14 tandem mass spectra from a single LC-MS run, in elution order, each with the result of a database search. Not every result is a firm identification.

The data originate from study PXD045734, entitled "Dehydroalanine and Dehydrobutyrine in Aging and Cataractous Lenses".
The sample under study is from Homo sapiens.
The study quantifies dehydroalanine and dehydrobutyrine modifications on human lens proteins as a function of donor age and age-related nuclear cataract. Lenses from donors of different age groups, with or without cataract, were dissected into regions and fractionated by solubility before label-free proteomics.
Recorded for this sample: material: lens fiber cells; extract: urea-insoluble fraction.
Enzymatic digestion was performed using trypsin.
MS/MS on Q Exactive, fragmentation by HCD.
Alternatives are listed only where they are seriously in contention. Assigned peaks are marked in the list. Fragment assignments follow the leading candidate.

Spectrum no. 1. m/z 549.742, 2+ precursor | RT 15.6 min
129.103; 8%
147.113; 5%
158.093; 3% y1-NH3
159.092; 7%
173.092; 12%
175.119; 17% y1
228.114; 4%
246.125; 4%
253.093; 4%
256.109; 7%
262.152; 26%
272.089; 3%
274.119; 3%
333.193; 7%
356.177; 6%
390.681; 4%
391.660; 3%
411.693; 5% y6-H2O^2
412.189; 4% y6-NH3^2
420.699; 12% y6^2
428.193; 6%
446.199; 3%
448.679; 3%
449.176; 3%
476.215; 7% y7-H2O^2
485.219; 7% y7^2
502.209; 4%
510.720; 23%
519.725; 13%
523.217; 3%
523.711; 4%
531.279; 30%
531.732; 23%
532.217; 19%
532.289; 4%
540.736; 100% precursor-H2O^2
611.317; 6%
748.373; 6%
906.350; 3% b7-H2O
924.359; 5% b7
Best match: EEEEQLKR and a calcium ion in place of two protons (+37.947 Da), position not fixed by the fragments (confidence 0.30); else other (confidence 0.70)

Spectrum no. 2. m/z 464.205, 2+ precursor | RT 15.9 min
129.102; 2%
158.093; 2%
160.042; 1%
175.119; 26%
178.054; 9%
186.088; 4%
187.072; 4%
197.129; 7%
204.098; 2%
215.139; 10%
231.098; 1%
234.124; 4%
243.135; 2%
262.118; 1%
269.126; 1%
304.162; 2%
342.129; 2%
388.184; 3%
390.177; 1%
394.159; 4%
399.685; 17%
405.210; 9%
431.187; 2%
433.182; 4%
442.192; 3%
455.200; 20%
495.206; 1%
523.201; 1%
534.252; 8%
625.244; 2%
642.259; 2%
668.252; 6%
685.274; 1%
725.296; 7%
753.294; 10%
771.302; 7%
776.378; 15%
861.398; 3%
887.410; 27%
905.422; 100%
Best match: unknown

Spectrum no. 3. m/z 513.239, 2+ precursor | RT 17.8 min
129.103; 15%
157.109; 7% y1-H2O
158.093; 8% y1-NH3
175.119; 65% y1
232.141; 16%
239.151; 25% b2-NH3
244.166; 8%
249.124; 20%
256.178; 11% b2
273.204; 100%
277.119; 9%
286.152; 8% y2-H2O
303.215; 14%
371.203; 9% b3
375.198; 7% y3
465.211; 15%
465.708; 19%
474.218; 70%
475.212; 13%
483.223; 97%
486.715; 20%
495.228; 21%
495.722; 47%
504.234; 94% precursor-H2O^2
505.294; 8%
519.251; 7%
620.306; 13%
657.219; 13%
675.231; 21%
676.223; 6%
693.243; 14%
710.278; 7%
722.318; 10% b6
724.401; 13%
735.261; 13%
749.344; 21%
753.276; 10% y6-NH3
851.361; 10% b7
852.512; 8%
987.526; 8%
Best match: VRDLEAER plus a calcium ion in place of two protons (+37.947 Da), site not determined (confidence 0.90)

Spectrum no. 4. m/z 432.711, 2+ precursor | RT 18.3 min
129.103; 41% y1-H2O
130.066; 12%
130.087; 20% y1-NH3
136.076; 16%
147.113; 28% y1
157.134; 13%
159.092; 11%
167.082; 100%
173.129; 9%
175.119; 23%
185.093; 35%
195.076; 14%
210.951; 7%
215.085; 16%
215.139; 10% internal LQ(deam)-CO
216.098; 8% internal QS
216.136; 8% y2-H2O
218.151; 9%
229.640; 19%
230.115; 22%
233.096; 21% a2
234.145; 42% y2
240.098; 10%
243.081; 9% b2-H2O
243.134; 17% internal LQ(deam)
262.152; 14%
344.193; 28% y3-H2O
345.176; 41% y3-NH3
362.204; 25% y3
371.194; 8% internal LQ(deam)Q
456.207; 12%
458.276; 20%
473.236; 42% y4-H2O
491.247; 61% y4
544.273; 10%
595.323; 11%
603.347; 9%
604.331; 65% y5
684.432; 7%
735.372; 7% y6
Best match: EMLQ(deam)QSK (confidence 0.99)

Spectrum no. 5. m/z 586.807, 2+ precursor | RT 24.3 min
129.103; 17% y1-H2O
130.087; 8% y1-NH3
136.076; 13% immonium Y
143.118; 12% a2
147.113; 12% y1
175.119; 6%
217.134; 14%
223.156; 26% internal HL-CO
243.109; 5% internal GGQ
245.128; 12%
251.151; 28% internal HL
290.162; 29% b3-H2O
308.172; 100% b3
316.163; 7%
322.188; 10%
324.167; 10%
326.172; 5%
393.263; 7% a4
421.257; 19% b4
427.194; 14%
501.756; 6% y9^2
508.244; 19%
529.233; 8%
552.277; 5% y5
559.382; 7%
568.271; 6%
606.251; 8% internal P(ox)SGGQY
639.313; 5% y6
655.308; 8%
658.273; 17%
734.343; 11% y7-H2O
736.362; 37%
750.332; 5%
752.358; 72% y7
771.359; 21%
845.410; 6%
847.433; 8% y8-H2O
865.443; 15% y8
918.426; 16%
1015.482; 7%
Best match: AVHLP(ox)SGGQYK (confidence 0.40); else other (confidence 0.60)

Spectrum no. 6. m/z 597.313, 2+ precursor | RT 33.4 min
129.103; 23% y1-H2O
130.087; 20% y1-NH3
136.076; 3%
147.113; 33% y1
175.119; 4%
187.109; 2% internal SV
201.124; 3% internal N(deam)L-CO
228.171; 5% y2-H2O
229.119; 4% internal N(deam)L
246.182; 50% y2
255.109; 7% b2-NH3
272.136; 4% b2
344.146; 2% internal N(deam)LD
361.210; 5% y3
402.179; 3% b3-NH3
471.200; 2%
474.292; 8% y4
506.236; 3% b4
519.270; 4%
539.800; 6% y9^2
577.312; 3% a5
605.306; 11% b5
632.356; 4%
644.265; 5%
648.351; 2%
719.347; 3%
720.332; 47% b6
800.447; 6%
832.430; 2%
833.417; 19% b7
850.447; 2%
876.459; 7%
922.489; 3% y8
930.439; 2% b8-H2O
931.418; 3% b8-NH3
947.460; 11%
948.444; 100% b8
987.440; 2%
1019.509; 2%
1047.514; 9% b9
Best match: DRFSVN(deam)LDVK (confidence 0.99)

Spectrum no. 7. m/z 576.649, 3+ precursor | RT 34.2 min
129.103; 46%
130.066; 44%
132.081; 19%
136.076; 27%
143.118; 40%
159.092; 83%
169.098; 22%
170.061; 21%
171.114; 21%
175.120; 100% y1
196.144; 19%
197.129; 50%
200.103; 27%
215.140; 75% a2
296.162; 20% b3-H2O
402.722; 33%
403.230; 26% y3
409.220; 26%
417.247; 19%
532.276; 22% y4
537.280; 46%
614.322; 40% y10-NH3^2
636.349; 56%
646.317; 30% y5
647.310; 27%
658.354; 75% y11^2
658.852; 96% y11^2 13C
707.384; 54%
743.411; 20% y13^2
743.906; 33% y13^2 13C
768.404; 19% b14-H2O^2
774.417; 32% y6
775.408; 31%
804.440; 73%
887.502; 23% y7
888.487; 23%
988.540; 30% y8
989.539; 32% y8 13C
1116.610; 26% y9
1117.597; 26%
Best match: Q(deam)LAVAQQTLKNELDR (confidence 0.40); else QLAVAQ(deam)QTLKNELDR (confidence 0.25); else QLAVAQQ(deam)TLKNELDR (confidence 0.20); else QLAVAQQTLKN(deam)ELDR (confidence 0.10)

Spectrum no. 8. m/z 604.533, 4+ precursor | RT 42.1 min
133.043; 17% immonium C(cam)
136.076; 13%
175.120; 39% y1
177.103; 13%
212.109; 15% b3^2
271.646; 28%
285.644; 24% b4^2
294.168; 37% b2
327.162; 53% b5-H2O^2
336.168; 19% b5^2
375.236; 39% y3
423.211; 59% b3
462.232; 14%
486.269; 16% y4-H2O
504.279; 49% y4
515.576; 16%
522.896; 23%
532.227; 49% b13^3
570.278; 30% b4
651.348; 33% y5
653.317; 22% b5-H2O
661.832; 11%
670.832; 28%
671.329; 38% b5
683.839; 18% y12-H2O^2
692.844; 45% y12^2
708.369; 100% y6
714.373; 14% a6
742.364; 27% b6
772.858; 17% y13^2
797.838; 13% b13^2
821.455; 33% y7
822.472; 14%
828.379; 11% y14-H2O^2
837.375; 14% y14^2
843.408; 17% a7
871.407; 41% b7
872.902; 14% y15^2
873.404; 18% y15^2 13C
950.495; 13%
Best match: RHEFTAEC(cam)PSVLELGFETVR, carrying a calcium ion in place of two protons (+37.947 Da) at an undetermined site (confidence 0.90)

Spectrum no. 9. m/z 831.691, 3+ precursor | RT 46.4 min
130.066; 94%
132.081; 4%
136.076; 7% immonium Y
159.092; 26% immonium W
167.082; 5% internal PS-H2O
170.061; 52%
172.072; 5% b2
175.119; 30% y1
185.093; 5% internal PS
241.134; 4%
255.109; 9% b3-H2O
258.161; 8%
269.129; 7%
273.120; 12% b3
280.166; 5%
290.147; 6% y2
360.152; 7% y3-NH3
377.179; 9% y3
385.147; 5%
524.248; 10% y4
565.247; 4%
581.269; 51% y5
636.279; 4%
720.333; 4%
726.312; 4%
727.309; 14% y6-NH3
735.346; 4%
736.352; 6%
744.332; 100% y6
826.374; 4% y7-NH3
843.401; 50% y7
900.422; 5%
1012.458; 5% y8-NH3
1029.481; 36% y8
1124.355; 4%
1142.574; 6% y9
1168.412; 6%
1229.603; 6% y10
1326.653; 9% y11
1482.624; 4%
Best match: GNTIEIQGDDAPSLWVYGFSDR with an iron(III) ion in place of three protons (+52.911 Da) (unlocalised) (confidence 0.90)

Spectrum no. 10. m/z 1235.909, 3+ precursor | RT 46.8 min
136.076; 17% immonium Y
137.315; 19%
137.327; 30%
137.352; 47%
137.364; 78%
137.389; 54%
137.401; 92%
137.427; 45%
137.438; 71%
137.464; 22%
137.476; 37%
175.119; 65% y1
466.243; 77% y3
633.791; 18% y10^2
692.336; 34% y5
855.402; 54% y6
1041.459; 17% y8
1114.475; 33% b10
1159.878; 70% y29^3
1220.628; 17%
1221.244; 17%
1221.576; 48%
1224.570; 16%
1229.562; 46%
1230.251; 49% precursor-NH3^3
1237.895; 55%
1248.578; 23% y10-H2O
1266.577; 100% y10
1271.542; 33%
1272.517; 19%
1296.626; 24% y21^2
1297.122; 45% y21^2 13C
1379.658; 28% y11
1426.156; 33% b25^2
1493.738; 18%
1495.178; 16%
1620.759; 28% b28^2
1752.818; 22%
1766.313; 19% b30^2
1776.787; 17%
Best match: VEGGTWAVYERPNFAGYMYILPQGEYPEYQR with a sodium ion in place of a proton (+21.982 Da) (unlocalised) (confidence 0.40); else other (confidence 0.60)

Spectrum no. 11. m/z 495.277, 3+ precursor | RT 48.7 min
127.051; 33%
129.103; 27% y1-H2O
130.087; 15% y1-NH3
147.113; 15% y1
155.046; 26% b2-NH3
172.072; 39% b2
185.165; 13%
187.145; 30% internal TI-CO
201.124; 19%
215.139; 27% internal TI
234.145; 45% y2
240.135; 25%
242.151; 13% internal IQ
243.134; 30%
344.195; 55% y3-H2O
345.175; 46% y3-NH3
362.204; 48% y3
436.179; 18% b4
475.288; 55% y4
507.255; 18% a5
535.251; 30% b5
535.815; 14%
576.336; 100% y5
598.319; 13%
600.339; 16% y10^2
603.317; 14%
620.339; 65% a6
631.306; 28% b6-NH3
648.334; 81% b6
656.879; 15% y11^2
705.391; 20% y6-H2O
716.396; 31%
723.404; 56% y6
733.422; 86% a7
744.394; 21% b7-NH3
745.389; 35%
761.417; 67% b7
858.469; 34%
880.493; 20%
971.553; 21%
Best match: GNLEVLLFTIQSK and a sodium ion in place of a proton (+21.982 Da), position not fixed by the fragments (confidence 0.90)

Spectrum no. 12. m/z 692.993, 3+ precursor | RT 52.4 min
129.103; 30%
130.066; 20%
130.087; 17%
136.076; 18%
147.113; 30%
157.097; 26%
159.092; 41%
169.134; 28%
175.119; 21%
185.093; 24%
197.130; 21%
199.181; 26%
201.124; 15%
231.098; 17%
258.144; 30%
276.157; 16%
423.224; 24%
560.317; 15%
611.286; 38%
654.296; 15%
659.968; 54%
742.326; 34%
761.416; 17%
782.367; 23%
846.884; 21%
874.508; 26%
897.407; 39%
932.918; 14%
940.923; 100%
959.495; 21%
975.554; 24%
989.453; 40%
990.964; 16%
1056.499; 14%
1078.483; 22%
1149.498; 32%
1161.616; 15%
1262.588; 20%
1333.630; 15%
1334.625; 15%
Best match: not identified

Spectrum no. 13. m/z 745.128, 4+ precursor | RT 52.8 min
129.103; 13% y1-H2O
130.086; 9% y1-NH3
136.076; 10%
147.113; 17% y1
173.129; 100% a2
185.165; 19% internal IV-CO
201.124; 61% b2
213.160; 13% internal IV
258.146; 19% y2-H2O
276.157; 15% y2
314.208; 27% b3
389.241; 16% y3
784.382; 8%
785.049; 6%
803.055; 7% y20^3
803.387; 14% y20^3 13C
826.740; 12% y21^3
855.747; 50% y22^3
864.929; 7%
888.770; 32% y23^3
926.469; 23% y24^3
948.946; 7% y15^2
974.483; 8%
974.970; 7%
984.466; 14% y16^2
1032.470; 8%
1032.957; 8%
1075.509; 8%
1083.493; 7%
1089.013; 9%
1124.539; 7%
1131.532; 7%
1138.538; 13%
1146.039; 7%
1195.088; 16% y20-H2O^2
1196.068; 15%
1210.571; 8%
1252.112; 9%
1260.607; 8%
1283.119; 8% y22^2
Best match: SIIVSAGPWVAFEQSNFRGEMFILEK, carrying a sodium ion in place of a proton (+21.982 Da) at an undetermined site (confidence 0.40); else other (confidence 0.60)

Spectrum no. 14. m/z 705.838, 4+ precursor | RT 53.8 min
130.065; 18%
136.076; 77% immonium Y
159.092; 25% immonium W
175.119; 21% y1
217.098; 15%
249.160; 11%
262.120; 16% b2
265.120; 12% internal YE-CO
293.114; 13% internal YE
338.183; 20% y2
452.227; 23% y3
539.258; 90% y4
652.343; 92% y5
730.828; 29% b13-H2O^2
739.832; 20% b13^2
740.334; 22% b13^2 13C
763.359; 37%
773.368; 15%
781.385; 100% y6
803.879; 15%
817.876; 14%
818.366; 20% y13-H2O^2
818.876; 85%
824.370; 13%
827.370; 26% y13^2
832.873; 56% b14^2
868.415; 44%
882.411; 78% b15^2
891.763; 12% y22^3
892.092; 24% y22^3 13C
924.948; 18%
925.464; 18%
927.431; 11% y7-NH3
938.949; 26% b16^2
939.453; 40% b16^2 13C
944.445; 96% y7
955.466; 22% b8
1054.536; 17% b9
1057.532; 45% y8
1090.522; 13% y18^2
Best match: FNEIHSLNVLEGSWVLYELSNYR and a calcium ion in place of two protons (+37.947 Da), position not fixed by the fragments (confidence 0.90)